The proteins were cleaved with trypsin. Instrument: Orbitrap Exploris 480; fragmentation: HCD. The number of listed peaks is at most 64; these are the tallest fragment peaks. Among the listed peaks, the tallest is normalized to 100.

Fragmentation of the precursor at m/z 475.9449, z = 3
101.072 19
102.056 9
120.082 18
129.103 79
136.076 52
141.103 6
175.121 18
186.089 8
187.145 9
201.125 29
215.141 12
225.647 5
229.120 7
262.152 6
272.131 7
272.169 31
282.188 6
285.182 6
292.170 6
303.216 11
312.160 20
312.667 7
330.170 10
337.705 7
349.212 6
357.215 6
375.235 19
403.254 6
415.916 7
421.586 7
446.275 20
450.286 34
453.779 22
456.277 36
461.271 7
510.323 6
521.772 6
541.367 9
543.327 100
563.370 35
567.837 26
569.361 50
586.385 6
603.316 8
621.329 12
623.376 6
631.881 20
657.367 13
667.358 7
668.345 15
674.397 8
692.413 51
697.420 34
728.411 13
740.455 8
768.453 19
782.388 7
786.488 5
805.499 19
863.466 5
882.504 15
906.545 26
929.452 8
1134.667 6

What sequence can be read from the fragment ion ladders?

Neutral precursor mass: 1424.813 Da, from m/z 475.9449 at charge 3+.

y ladder from the C-terminus, baseline water + proton = 19.018:
y1 175.121: +156.103 = R
y2 303.216: +128.095 = K
y3 450.286: +147.070 = F
y4 563.370: +113.084 = L/I
y5 692.413: +129.043 = E
y6 805.499: +113.086 = L/I
y7 906.545: +101.046 = T
y9 1134.667: +228.122 = a gap that could be D + L/I, or E + V
What remains between the final y ion and the whole peptide (MH+)? 291.15 = a gap that could be K + Y

b series, reading in from the N-terminus, initial value a proton (1.007):
b2 292.170: +291.163 = a gap that could be K + Y
b 621.329: +329.159 = a gap (residues unknown)
b 863.466: +242.137 = a gap that could be E + L/I, or K + N

The steps fix <291.163><228.122>TLELFKR, where a mass stands for residues that they leave open. Any L could be I.

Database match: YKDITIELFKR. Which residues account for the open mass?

YK accounts for the 291.163 gap (calc. 291.158).
DI accounts for the 228.122 gap (calc. 228.111).
Total: 1424.803 Da calculated, 1424.813 Da from the precursor.

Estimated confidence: high, 99%
Assignments: 102.056 = imm. E, 120.082 = imm. F, 136.076 = imm. Y, 175.121 = y1, 225.647 = y3 2+, 282.188 = y4 2+, 292.170 = b2, 303.216 = y2, 312.160 = int(DIT-H2O), 330.170 = int(DIT), 337.705 = y5-H2O 2+, 357.215 = int(KDI), 403.254 = y6 2+, 450.286 = y3, 453.779 = y7 2+, 510.323 = y8 2+, 563.370 = y4, 567.837 = y9 2+, 603.316 = b5-H2O, 621.329 = b5, 623.376 = y10-NH3 2+, 631.881 = y10 2+, 674.397 = y5-H2O, 692.413 = y5, 805.499 = y6, 863.466 = b7, 906.545 = y7, 1134.667 = y9